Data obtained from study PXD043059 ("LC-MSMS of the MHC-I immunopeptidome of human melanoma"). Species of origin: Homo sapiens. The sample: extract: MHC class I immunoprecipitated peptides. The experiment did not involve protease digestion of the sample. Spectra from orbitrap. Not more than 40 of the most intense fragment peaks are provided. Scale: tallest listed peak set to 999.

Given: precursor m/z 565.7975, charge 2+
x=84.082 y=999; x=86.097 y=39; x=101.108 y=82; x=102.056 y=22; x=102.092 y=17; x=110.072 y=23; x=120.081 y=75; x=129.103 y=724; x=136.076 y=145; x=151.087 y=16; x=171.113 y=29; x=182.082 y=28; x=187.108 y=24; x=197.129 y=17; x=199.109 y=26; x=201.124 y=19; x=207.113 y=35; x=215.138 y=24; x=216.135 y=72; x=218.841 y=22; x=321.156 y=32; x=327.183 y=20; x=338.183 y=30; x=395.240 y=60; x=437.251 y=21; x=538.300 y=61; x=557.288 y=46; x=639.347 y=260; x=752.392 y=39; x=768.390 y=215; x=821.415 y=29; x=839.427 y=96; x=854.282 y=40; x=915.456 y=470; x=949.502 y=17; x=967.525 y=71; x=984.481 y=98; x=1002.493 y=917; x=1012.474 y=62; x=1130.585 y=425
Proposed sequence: KSFETTVRY
Match confidence: almost certain
Other contenders: nothing close
Molecular formula: C51H79N13O16 | Calculated mass: 1129.5768 Da | Error: +3.2 ppm | Backbone bonds with an ion: 8 of 8 | Protein: Formin-1 (FMN1, Q68DA7) | Location: 1326-1334 | Taxon: Homo sapiens | Precursor neutral mass: 1129.580 Da
Peak identities: 182.082 = y1 +Y, 338.183 = y2 +R, 437.251 = y3 +V, 538.300 = y4 +T, 639.347 = y5 +T, 768.390 = y6 +E, 915.456 = y7 +F, 1002.493 = y8 +S, 216.135 = b2 +KS, 321.156 = y2-NH3, 984.481 = y8-H2O, 199.109 = b2-NH3, 101.108 = a1, 557.288 = precursor-NH3(2+), 1130.585 = precursor, 201.124 = TV internal, 84.082 = K-NH3 immonium, 102.056 = E immonium, 120.081 = F immonium, 136.076 = Y immonium